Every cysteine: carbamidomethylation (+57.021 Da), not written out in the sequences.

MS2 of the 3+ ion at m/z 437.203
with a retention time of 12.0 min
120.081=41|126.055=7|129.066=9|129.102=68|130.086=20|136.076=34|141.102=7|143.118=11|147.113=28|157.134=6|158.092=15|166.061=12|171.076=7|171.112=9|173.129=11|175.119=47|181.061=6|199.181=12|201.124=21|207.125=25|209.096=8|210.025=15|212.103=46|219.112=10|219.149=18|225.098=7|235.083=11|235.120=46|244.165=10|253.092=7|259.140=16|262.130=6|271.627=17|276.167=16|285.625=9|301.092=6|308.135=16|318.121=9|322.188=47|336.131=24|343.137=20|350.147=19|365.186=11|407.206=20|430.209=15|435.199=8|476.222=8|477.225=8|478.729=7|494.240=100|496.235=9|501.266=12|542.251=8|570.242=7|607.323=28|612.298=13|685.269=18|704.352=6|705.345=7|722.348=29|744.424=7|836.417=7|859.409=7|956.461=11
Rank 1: ESHPHDISMTR
Probability: 0.99
Chemical formula: C53H84N18O19S; Matched intensity: 36%; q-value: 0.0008; Neutral mass: 1308.587 Da; Order not fixed by the main ion series: E1-H3
Interpreted peaks: 158.092 y(1)-NH3+; 175.119 y(1)+; 259.140 y(2)-NH3+; 276.167 y(2)+; 285.625 b(5)-H2O++; 336.131 b(3)-H2O+; 343.137 b(6)-H2O++; 350.147 PHD internal; 407.206 y(3)+; 430.209 y(7)++; 478.729 y(8)++; 494.240 y(4)+; 570.242 b(5)-H2O+; 607.323 y(5)+; 685.269 b(6)-H2O+; 722.348 y(6)+; 859.409 y(7)+; 956.461 y(8)+

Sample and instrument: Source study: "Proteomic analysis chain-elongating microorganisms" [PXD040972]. The sample: organism: Clostridium kluyveri-dominated enrichment culture; material: cell pellet; medium: mineral medium. Protein cleavage by trypsin. Fragment spectra were generated by HCD and measured on Q Exactive.